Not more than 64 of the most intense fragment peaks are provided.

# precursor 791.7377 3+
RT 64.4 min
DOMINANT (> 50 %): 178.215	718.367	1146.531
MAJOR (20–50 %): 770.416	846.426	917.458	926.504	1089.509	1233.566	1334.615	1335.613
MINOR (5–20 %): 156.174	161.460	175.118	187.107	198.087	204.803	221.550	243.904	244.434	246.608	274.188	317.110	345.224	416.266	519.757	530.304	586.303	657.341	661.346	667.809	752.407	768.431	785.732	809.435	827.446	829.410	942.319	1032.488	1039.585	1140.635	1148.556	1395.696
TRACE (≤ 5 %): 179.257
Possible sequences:
#1 ASGAGK(gg)AIGVLTSGGDAQGMNAAVR [99%]
Mods: a diglycine remnant of ubiquitin on K6
Formula: C96H165N33O35S
Share of listed intensity explained: 73%
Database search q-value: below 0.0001
Source protein: ATP-dependent 6-phosphofructokinase, liver type (PFKL, P17858)
Location: 11-35
Observed mass: 2372.191 Da
Order not shown by the fragments: A1-I8
Assigned peaks:
175.12 → y1
198.09 → b3-H2O
274.19 → y2
317.11 → SGGD internal
345.22 → y3
416.27 → y4
530.30 → y5
661.35 → y6
667.81 → y14++
718.37 → y7
752.41 → b8-H2O
770.42 → b8
785.73 → prec-H2O+++
809.44 → b9-H2O
827.45 → b9
846.43 → y8
917.46 → y9
926.50 → b10
1032.49 → y10
1039.59 → b11
1089.51 → y11
1140.64 → b12
1146.53 → y12
1233.57 → y13
1334.62 → y14
1335.61 → y14 M+1

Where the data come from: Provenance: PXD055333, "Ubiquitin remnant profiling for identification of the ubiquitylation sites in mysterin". Taxon: Homo sapiens. Conditions of this sample: strain: HEK293T; material: cells; genotype: mysterin RZ finger mutant (H4509A) overexpression; extract: K-ε-GG ubiquitin remnant peptide enrichment. The digesting enzyme was trypsin. Note that the data were acquired on Orbitrap Fusion Lumos with HCD fragmentation.